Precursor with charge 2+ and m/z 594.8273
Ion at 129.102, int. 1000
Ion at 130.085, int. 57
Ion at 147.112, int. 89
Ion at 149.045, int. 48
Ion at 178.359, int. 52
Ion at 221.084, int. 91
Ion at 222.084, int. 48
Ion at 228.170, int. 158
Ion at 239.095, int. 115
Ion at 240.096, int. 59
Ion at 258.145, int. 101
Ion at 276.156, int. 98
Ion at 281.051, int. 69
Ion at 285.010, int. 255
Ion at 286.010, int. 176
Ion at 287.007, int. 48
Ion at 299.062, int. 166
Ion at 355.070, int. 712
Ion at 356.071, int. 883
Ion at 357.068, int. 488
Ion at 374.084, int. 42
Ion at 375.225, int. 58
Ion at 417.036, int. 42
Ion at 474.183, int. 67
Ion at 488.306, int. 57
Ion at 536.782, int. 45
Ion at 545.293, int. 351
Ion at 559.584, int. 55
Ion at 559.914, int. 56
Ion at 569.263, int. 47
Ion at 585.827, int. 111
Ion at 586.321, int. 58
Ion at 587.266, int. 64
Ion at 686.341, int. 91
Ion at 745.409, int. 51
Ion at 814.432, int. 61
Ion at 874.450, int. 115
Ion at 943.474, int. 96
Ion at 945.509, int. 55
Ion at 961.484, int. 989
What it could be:
* VKSEQELVEK (secure)
PTMs: none; Theoretical neutral mass: 1187.6398 Da; Mass error: +0.2 ppm; Matched intensity: 49%; Protein's organism: Vibrio cholerae; Measured neutral mass: 1187.640 Da
Fragment matches: 129.102 [y1-H2O], 130.085 [y1-NH3], 147.112 [y1], 228.170 [b2], 258.145 [y2-H2O], 276.156 [y2], 375.225 [y3], 474.183 [int(SEQE)], 488.306 [y4], 536.782 [y9-NH3 2+], 545.293 [y9 2+], 585.827 [prec-H2O 2+], 586.321 [prec-NH3 2+], 745.409 [y6], 814.432 [b7], 874.450 [y7], 943.474 [y8-H2O], 961.484 [y8]

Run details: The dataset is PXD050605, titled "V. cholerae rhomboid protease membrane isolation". Sample source (organism): Vibrio cholerae O1 biovar El Tor str. N16961. Experimental condition: strain: N16961; material: membrane fraction; fraction: gel band 10. Proteins were proteolysed with trypsin. The peptides were measured on Orbitrap Fusion Lumos.